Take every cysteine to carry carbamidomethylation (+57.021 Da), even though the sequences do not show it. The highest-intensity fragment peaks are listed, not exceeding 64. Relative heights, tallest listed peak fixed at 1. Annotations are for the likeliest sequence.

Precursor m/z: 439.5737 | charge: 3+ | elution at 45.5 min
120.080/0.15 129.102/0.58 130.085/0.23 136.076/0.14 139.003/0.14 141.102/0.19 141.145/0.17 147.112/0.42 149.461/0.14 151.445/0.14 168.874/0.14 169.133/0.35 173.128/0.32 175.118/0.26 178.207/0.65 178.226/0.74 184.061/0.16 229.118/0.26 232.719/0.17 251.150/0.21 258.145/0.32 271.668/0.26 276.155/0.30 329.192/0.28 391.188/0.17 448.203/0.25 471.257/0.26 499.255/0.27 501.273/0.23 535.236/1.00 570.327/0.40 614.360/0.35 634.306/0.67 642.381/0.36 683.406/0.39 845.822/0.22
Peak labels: 147.112: y1, 276.155: y2, 391.188: y3, 448.203: y4, 535.236: y5, 634.306: y6, 570.327: b4, 683.406: b5, 129.102: y1-18, 130.085: y1-17, 258.145: y2-18, 471.257: internal K[GG]DL
Likeliest peptide: VK[GG]DLIVSGDEK (99%)
Mods: a diglycine remnant of ubiquitin on K2
Monoisotopic mass: 1315.6983 Da
Error: +0.7 ppm
Cleavages seen: 7 of 10
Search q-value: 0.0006
Protein match: Gem-associated protein 5 (GEMIN5, Q8TEQ6)

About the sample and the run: The origin of the sample is Homo sapiens. Sample conditions: strain: HEK293T; material: cells; extract: K-ε-GG ubiquitin remnant peptide enrichment. Enzyme used for proteolysis: trypsin. Instrument: Orbitrap Fusion Lumos, HCD.